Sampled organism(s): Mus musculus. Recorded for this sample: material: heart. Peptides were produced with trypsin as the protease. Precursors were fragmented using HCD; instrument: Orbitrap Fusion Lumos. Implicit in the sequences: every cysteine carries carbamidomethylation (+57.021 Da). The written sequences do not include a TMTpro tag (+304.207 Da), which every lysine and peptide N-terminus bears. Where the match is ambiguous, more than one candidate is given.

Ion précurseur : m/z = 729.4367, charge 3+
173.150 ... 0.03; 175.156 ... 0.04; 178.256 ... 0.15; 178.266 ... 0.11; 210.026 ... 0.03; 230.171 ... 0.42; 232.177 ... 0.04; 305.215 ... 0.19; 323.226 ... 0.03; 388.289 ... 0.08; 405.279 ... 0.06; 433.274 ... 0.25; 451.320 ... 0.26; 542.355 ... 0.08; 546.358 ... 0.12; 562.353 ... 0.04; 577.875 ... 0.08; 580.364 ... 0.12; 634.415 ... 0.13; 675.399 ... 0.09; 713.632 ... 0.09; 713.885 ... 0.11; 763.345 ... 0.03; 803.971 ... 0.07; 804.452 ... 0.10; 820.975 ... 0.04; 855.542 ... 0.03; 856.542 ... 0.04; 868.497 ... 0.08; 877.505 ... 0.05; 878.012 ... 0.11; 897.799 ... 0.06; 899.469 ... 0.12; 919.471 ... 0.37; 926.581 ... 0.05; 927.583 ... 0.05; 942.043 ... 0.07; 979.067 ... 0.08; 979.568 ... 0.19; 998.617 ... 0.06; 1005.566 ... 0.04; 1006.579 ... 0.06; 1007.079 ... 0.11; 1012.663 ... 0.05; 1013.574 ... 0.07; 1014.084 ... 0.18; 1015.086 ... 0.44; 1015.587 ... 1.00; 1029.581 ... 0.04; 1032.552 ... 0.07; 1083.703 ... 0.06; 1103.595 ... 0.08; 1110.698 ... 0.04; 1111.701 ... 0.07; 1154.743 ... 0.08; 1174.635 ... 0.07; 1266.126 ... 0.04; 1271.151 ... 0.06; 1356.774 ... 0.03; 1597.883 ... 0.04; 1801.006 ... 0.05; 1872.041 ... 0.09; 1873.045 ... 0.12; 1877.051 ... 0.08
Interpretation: QLEEDIAAKEK
Probability correct: 99%
Chemical formula: C78[13C]21H167N17[15N]6O30; Mass error: +4.9 ppm; Explained intensity: 36%; Bond coverage: 10 of 10; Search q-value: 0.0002; From protein: Tropomyosin 1, alpha (Tpm1, F8WID5); Precursor neutral mass: 2185.288 Da; Order not shown by the fragments: none
Peak assignments: 305.215 -> cleaved tag; 405.279 -> a1; 433.274 -> b1; 451.320 -> y1; 542.355 -> y4^2; 546.358 -> b2; 562.353 -> y2-H2O; 577.875 -> y5^2; 580.364 -> y2; 634.415 -> y6^2; 675.399 -> b3; 803.971 -> b9^2; 804.452 -> b4; 820.975 -> y9^2; 868.497 -> b10^2; 877.505 -> y10^2; 919.471 -> b5; 1012.663 -> y3; 1032.552 -> b6; 1083.703 -> y4; 1103.595 -> b7; 1154.743 -> y5; 1174.635 -> b8